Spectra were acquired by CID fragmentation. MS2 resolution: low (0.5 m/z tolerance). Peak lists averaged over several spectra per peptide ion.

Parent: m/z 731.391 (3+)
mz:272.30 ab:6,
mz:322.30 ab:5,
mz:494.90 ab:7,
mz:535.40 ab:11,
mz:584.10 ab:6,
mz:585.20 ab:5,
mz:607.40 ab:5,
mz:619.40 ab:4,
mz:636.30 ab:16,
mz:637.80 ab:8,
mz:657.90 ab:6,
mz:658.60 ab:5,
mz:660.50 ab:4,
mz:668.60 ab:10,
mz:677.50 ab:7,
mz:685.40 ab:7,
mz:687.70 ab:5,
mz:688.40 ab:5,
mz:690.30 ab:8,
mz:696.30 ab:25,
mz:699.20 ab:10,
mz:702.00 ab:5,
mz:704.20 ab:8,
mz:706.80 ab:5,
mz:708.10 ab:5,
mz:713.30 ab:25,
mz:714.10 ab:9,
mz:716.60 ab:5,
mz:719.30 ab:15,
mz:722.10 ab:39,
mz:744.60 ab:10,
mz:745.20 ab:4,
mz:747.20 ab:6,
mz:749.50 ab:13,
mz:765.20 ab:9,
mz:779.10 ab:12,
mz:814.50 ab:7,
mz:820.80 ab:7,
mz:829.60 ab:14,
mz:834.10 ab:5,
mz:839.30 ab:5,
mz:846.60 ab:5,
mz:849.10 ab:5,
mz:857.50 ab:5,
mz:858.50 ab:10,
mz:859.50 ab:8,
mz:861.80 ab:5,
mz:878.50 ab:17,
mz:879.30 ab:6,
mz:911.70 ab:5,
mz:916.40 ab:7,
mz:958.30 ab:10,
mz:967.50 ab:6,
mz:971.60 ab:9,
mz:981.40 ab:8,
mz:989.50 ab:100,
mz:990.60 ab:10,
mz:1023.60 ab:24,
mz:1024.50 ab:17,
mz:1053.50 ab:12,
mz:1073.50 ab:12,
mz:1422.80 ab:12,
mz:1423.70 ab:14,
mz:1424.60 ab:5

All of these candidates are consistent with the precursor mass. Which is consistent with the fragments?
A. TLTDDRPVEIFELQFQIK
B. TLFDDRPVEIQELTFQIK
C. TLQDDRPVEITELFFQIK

Final answer: B, TLFDDRPVEIQELTFQIK. Counting the matched b and y ions gives 6 for A, 13 for B and 6 for C.

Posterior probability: 99%
Marked peaks: 535.40 (y4); 636.30 (y5); 749.50 (y6); 878.50 (y7); 858.50 (y14++); 989.50 (y16++); 1073.50 (b9); 657.90 (b11++); 722.10 (b12++); 779.10 (b13++); 829.60 (b14++); 1023.60 (b17++); 619.40 (y5-NH3); 713.30 (b12-H2O++)